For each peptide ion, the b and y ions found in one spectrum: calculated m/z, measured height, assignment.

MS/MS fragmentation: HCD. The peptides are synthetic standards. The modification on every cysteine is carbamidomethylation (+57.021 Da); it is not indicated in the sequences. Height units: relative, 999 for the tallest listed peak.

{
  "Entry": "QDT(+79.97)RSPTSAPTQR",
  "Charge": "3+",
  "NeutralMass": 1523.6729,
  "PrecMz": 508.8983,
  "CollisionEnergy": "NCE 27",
  "moz": [175.119,244.093,251.143,286.661,334.624,404.225,429.227,433.674,477.190,501.278,512.708,550.794,572.315,659.347,668.240,698.814,760.395,1024.410],
  "relInt": [20,20,410,60,20,60,40,70,20,999,20,20,140,360,20,20,70,20],
  "annotation": ["y1","b2","y4^2","y5^2","b5^2","y3","y8^2","b7^2","b8^2","y4","b9^2","y10^2","y5","y6","b5","y12^2","y7","b9"]
}

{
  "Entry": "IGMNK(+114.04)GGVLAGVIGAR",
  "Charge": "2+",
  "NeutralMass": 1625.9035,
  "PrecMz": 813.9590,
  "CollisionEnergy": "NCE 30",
  "moz": [175.119,302.153,303.178,416.196,416.262,515.330,572.352,606.365,643.389,658.334,663.386,715.356,728.906,756.473,757.417,855.541,871.445,912.562,969.584,984.530,1055.567,1211.722,1325.765],
  "relInt": [70,40,150,40,150,40,230,80,280,220,190,70,120,350,250,70,100,240,999,80,40,170,70],
  "annotation": ["y1","b3","y3","b4","y4","y5","y6","y12^2","y7","b5","y13^2","b6","y14^2","y8","y15^2","y9","b8","y10","y11","b9","b10","y12","y13"]
}

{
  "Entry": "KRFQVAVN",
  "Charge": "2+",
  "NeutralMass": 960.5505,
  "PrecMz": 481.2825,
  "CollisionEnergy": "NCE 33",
  "moz": [133.061,232.129,280.669,285.203,330.203,365.722,415.256,432.272,560.330,659.399,730.436,829.504,833.463],
  "relInt": [719,210,20,30,190,360,100,10,200,360,999,330,20],
  "annotation": ["y1","y2","b4^2","b2","b5^2","b6^2","b7^2","b3","b4","b5","b6","b7","y7"]
}

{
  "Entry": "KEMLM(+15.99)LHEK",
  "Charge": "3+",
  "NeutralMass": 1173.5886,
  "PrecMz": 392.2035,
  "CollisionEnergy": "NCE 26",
  "moz": [147.113,207.111,258.145,263.653,276.155,325.156,337.171,389.185,393.713,413.214,450.228,459.233,502.269,514.749,523.754,526.298,673.334,786.418],
  "relInt": [202,191,393,45,382,56,56,258,236,999,56,337,517,640,438,741,460,404],
  "annotation": ["y1","y3^2","b2","y4^2","y2","b5^2","y5^2","b3","y6^2","y3","b7^2","y7^2","b4","b8^2","y8^2","y4","y5","y6"]
}

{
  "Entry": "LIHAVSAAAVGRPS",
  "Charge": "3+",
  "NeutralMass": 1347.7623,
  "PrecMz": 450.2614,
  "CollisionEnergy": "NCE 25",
  "moz": [106.050,203.103,227.175,258.150,293.669,329.188,346.708,359.204,364.234,382.227,416.225,417.745,435.271,515.294,534.340,573.841,586.331,621.372,622.367,657.368,692.409,763.446,834.483],
  "relInt": [20,40,10,160,50,20,30,20,30,60,999,40,60,559,90,10,360,60,20,60,140,290,230],
  "annotation": ["y1","y2","b2","y5^2","y6^2","y7^2","b7^2","y3","b3","b8^2","y4","b9^2","b4","y5","b5","b12^2","y6","b6","b13^2","y7","b7","b8","b9"]
}

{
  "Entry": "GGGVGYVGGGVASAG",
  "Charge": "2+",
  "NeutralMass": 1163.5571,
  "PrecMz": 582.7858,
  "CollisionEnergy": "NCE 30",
  "moz": [136.074,147.076,172.072,234.108,271.140,305.146,328.162,491.225,575.278,590.293,647.315,674.347,761.358,837.410,860.426,931.463,1018.495],
  "relInt": [240,999,170,420,689,240,290,699,330,569,60,380,330,70,440,330,180],
  "annotation": ["imm. Y","y2","b3","y3","b4","y4","b5","b6","y8","b7","b8","y9","b10","y10","b11","b12","b13"]
}

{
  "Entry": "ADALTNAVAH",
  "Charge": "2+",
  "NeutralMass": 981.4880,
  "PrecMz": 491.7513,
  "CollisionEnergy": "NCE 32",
  "moz": [156.077,187.071,227.114,258.108,326.182,397.219,511.262,612.310,725.394,796.431],
  "relInt": [999,529,569,749,190,100,220,759,190,190],
  "annotation": ["y1","b2","y2","b3","y3","y4","y5","y6","y7","y8"]
}

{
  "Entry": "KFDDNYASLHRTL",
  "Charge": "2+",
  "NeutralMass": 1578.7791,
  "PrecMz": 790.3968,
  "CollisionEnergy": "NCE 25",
  "moz": [276.171,389.251,391.198,506.225,526.310,639.394,652.815,674.326,724.849,726.349,726.426,783.331,797.463,854.368,960.526,1054.484,1074.569,1189.596,1304.623,1451.691],
  "relInt": [250,420,519,959,689,260,589,789,589,879,350,220,799,160,420,290,999,390,320,150],
  "annotation": ["b2","y3","b3","b4","y4","y5","y11^2","b11^2","b12^2","y12^2","y6","b6","y7","b7","y8","b9","y9","y10","y11","y12"]
}